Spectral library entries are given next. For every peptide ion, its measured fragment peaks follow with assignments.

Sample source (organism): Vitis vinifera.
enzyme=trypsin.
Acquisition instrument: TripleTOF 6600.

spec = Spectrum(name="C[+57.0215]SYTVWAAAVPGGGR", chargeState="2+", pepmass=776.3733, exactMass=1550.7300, mz=[136.056, 159.045, 220.095, 230.060, 248.066, 248.086, 329.161, 346.179, 383.198, 393.118, 393.141, 409.180, 411.130, 426.206, 443.237, 443.269, 494.161, 494.175, 512.181, 542.303, 565.245, 593.234, 593.249, 613.350, 684.379, 755.393, 755.408, 755.425, 868.372, 941.488, 941.507, 1022.587, 1040.564, 1040.591, 1041.552, 1141.600, 1141.665, 1142.648, 1304.720, 1350.713], intensity=[122, 70, 140, 70, 273, 144, 70, 70, 70, 207, 142, 70, 107, 373, 732, 70, 364, 410, 92, 199, 70, 92, 70, 441, 588, 292, 441, 428, 70, 1000, 963, 52, 208, 146, 70, 184, 146, 70, 70, 70], ion=["", "", "", "b2-H2O", "b2", "", "y4-NH3", "y4", "", "b3-H2O", "", "", "b3", "y5-NH3", "y5", "", "", "b4-H2O", "b4", "y6", "", "b5-H2O", "", "y7", "y8", "", "y9", "", "b7", "y10", "", "", "y11", "", "y11 iso1", "y12", "", "", "y13", ""])
Estimated confidence: very strong, 99%